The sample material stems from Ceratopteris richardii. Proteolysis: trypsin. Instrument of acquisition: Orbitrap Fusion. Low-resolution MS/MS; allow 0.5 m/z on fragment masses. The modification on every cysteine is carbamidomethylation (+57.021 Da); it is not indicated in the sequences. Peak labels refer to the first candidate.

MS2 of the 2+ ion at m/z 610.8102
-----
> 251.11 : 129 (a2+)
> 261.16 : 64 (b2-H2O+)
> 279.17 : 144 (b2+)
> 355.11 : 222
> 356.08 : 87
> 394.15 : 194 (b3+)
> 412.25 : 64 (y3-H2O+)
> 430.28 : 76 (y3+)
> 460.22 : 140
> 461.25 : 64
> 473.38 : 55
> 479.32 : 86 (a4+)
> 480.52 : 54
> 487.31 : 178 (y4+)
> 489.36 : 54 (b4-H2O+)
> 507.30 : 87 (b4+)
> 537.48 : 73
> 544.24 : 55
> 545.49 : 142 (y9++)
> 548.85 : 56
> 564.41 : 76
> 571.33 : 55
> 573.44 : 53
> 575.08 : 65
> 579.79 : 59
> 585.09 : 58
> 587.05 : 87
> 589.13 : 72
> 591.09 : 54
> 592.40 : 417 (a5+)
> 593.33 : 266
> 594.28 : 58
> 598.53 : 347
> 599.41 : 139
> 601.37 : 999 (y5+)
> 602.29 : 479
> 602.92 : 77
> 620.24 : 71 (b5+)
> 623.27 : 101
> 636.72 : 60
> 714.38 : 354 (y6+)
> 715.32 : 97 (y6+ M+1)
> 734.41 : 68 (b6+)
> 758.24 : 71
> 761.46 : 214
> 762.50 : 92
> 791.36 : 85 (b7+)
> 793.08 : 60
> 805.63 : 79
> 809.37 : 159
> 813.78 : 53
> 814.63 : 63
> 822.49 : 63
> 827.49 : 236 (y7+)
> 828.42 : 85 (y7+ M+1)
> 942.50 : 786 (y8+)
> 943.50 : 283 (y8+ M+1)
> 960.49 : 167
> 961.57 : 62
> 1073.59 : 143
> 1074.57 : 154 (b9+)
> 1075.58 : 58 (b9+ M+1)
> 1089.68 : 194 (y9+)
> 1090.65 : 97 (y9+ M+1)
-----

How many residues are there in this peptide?
Length: 10 residues.

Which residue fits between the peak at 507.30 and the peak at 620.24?
Here the gap is 112.94, a match for leucine or isoleucine (L/I) with its residue mass of 113.08.

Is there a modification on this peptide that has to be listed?
No modification to report.

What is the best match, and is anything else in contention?
* MFDLLNGPWK | 0.99

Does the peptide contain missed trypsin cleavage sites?
No missed cleavages.

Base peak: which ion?
At m/z 601.37 the ion is y5+, which denotes the last 5 residues (NGPWK), charge 1+.